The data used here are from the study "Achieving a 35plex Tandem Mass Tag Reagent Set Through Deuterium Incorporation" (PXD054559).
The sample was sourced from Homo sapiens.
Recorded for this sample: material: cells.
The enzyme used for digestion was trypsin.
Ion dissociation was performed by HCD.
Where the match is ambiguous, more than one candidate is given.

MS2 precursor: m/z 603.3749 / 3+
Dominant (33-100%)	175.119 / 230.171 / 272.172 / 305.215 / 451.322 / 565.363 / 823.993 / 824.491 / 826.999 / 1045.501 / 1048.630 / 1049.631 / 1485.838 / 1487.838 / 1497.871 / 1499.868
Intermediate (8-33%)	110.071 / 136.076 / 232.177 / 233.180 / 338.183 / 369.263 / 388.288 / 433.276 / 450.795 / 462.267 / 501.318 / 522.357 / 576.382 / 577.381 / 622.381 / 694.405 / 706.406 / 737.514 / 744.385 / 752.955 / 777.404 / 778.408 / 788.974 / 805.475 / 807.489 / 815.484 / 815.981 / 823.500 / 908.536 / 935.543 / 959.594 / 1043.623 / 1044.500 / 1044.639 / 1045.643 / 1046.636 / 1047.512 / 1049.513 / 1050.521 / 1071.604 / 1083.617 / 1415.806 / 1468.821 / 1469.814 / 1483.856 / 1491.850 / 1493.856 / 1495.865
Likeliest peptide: [+304.2071]-K[+304.2071]YTLENK[+304.2071] (confidence 99%)
PTMs: a TMTpro tag on the N-terminus, a TMTpro tag on K1 and a TMTpro tag on K7
Calculated monoisotopic mass: 1807.1025 Da
Precursor mass error: +0.2 ppm
Explained intensity: 20%
Cleavages seen: 6 of 6
Species: Homo sapiens
Interpreted peaks: 451.322 = y1, 565.363 = y2, 694.405 = y3, 807.489 = y4, 908.536 = y5, 1071.604 = y6, 737.514 = b1, 369.263 = b1^2+, 450.795 = b2^2+, 501.318 = b3^2+, 622.381 = b5^2+, 136.076 = Imm-Y, 305.215 = cleaved tag